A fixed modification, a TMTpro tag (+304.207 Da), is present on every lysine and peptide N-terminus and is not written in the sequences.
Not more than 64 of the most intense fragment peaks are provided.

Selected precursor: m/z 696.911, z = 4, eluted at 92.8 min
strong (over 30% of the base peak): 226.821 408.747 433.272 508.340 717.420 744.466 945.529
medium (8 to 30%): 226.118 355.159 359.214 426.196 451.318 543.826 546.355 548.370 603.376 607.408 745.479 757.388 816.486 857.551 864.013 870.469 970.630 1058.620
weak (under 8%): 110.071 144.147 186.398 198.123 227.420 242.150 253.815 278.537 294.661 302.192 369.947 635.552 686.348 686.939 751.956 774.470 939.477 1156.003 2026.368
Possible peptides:
1) QIGNVELPQEAFLAILHVGK | 0.99
Mods: only the fixed ones | Calculated monoisotopic mass: 2783.6195 Da | Cleavages seen: 14 of 19
Annotated peaks: 110.07 is Imm-H | 198.12 is PQ-CO internal | 226.12 is PQ internal | 355.16 is PQE internal | 426.20 is PQEA internal | 433.27 is b1 | 451.32 is y1 | 508.34 is y2 | 546.36 is b2 | 603.38 is b3 | 607.41 is y3 | 686.35 is PQEAFL internal | 686.94 is y10++ | 717.42 is b4 | 744.47 is y4 | 816.49 is b5 | 857.55 is y5 | 864.01 is y13++ | 945.53 is b6 | 970.63 is y6 | 1058.62 is b7

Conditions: The peptides come from proteins digested with trypsin. MS used: Orbitrap Fusion Lumos.